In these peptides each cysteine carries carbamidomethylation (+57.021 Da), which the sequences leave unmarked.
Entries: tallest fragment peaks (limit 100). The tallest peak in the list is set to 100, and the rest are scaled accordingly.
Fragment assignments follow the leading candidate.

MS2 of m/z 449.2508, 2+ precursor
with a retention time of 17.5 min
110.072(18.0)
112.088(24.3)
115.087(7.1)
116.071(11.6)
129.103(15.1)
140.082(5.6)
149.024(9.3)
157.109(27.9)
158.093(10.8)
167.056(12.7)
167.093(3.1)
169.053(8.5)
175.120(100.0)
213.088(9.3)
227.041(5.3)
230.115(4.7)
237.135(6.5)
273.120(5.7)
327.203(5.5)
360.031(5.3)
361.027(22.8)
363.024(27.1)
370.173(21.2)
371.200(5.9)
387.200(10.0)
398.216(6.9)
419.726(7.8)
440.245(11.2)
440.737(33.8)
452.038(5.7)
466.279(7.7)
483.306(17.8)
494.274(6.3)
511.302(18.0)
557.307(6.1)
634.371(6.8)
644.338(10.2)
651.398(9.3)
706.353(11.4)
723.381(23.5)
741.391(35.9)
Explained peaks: 175.120 y1, 387.200 y3, 557.307 y5, 644.338 y6, 741.391 y7, 371.200 y7^2+, 398.216 b4, 511.302 b5, 723.381 b7, 157.109 y1-H2O, 158.093 y1-NH3, 273.120 y2-NH3, 370.173 y3-NH3, 237.135 b2-NH3, 494.274 b5-NH3, 706.353 b7-NH3, 483.306 a5, 440.245 prec-H2O^2+, 440.737 prec-NH3^2+, 213.088 PD internal, 112.088 immonium R-NH3
Peptide call: RPSGIPDR [very high, 99%]
Molecular formula: C37H64N14O12
Calculated monoisotopic mass: 896.4828 Da
Precursor error: +4.7 ppm
Cleavages seen: 6 of 7
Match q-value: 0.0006
Measured neutral mass: 896.487 Da
Termini: one end was not made by the enzyme
Stretches of unproven order: P6-D7

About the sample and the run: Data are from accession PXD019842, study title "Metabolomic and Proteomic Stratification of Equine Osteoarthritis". Origin (species): Equus caballus. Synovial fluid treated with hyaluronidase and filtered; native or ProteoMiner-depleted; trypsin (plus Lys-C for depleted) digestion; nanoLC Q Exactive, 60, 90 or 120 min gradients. Experimental condition: material: synovial fluid; extract: native (no depletion). The digestion used trypsin. Spectrometer: Q Exactive.